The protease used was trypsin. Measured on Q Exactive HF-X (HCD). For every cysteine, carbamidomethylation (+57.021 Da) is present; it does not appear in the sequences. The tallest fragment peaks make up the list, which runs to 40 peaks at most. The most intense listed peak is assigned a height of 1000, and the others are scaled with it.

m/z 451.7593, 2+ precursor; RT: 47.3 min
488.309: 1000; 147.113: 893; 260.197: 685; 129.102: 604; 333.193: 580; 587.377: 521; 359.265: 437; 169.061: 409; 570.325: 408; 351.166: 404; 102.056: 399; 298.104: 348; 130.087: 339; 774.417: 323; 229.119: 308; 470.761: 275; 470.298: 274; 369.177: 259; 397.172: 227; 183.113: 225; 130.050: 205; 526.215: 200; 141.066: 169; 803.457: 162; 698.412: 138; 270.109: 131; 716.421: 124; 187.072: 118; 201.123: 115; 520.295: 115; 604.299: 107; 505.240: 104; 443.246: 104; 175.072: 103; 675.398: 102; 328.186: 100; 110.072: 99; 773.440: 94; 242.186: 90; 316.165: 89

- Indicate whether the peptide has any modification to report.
  None to report.

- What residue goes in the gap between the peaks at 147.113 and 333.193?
  A gap of 186.080 fits tryptophan (W), residue mass 186.079.

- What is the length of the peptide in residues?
  Length: 8 residues.

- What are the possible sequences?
  KGIVGDWK [99%]

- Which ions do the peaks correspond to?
  * 147.113 = y1
* 333.193 = y2
* 505.240 = y4
* 774.417 = y7
* 570.325 = b6
* 129.102 = y1-H2O
* 130.087 = y1-NH3
* 316.165 = y2-NH3
* 443.246 = precursor-NH3++
Likely also present: EGEVEVLK, 2+, precursor 451.75. Ions: b2 187.072, y2 260.197, y3 359.265, y4 488.309, y5 587.377, y6 716.421, y7 773.440